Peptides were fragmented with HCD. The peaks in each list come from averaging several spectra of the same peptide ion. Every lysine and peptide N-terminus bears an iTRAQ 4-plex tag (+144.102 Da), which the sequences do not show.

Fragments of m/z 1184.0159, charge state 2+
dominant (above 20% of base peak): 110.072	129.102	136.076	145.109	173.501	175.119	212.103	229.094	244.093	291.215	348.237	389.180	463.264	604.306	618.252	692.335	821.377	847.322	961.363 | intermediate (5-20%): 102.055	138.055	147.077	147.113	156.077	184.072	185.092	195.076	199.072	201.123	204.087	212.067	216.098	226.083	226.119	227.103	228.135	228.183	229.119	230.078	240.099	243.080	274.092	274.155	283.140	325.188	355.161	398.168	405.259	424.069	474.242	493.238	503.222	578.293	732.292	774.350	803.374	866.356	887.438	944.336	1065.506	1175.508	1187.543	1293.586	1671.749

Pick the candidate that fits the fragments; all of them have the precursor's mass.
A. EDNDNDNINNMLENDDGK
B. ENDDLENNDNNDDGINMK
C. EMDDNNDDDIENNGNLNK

EDNDNDNINNMLENDDGK, listed as A. Match counts for b and y ions: 15 for A, 4 for B and 3 for C.

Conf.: almost certain, 99%
Fragment assignments: immonium E = 102.055; cleaved tag = 145.109; int(EN-CO) = 216.098; int(EN-H2O) = 226.083; int(NI) = 228.135; int(NN) = 229.094; int(DN) = 230.078; int(EN) = 244.093; b1 = 274.155; y1 = 291.215; y2 = 348.237; b2 = 389.180; y3 = 463.264; b3 = 503.222; y4 = 578.293; b4 = 618.252; y5 = 692.335; b5 = 732.292; y6 = 821.377; b6 = 847.322; b7-NH3 = 944.336; b7 = 961.363; y8 = 1065.506; precursor-NH3++ = 1175.508; y10 = 1293.586